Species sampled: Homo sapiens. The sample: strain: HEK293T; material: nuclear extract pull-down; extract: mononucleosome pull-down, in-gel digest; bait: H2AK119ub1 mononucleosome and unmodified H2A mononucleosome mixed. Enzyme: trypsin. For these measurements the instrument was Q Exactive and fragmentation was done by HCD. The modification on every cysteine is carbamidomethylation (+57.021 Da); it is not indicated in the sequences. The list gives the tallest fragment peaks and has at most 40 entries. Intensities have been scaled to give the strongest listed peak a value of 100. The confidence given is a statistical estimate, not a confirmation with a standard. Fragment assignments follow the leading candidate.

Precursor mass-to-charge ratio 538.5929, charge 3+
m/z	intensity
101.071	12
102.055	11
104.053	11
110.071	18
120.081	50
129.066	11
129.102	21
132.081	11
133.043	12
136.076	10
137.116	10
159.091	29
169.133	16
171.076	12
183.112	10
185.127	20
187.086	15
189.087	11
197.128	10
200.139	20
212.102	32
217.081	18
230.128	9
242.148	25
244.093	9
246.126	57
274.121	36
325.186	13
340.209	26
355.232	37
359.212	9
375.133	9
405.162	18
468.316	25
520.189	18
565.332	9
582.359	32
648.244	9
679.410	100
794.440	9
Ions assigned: 185.127 -> y1, 242.148 -> y2, 355.232 -> y3, 468.316 -> y4, 582.359 -> y5, 679.410 -> y6, 340.209 -> y6++, 794.440 -> y7, 274.121 -> b2, 405.162 -> b3, 520.189 -> b4, 648.244 -> b5, 565.332 -> y5-NH3, 133.043 -> a1, 246.126 -> a2, 189.087 -> TD-CO internal, 212.102 -> PN internal, 217.081 -> TD internal, 244.093 -> DQ internal, 325.186 -> PNI internal, 375.133 -> MDQ internal, 101.071 -> Imm-Q, 104.053 -> Imm-M
Candidate: CLMDQATDPNILGR(+10) (99%)
Mass error: -0.5 ppm; Explained intensity: 67%; Bond coverage: 11 of 13; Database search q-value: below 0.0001; Species: Homo sapiens